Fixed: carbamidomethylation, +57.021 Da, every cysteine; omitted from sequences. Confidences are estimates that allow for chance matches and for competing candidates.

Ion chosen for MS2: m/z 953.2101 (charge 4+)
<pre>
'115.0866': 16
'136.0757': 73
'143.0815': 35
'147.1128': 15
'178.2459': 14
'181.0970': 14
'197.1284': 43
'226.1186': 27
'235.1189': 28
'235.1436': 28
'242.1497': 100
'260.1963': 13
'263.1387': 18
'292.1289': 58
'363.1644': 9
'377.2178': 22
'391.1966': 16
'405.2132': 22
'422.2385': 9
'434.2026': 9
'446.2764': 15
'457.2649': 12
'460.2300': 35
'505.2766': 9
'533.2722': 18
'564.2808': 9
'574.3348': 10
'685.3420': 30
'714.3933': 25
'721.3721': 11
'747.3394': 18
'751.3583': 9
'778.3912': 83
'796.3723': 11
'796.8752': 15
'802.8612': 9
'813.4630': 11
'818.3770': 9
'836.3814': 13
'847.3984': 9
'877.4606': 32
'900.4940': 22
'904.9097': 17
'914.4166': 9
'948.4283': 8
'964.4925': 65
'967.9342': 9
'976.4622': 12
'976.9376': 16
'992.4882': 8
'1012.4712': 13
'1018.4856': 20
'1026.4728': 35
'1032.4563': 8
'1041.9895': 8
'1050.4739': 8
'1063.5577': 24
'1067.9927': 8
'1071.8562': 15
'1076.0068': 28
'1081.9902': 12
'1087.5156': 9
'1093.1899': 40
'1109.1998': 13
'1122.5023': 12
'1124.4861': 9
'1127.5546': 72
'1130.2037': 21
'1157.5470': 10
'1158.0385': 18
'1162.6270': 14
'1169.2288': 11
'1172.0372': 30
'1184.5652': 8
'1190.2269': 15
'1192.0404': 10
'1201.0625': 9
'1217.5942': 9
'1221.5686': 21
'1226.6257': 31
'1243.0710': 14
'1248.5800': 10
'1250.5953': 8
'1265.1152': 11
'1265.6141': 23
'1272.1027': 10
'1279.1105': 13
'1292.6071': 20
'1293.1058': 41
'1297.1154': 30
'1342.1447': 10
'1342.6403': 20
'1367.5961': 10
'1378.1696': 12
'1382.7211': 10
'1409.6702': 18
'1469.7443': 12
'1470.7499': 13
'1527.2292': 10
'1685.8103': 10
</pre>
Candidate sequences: {"AAVYQPQPHPQPPPYGHCVTDSGVVYSVGM[Oxidation]QWLK": 0.99}
PTMs: oxidation on M30
Calculated monoisotopic mass: 3808.8130 Da
Precursor error: -0.5 ppm
Explained intensity: 66%
Bond coverage: 21 of 33
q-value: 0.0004
From protein: Fibronectin (FN1, P02751)
Location: 291-324
Species: Homo sapiens
Precursor neutral mass: 3808.811 Da
Residues whose order the peaks leave open: P6-H9, P10-Q11, P13-V19, T20-D21
Ion assignments: a2 115.0866, imm. Y 136.0757, b2 143.0815, y1 147.1128, int. QP 226.1186, int. PH 235.1189, int. VY-CO 235.1436, b3 242.1497, y2 260.1963, int. VY 263.1387, int. YQ 292.1289, a4 377.2178, int. VYQ 391.1966, b4 405.2132, y3 446.2764, int. PQPH 460.2300, a5 505.2766, b5 533.2722, y9++ 564.2808, y4 574.3348, int. PQPHPQ 685.3420, y6-CH4SO 714.3933, y5 721.3721, y6 778.3912, y7-CH4SO 813.4630, y7 877.4606, y8-CH4SO 900.4940, y8 964.4925, b9 992.4882, y9-CH4SO 1063.5577, y29+++ 1093.1899, y9 1127.5546, y10-CH4SO 1162.6270, y31+++ 1190.2269, y10 1226.6257, b23++ 1243.0710, y22++ 1248.5800, y23-CH4SO++ 1265.1152, y23-CH4SO++ isotope 1265.6141, b24++ 1292.6071, b24++ isotope 1293.1058, y23++ 1297.1154, b25++ 1342.1447, b25++ isotope 1342.6403, y12 1382.7211, y25++ 1409.6702, y13 1469.7443, y13 isotope 1470.7499, y15 1685.8103

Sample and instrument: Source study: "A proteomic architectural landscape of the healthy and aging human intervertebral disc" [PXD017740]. Derived from Homo sapiens. Digested with trypsin. Recorded with HCD fragmentation (instrument: Orbitrap Fusion Lumos).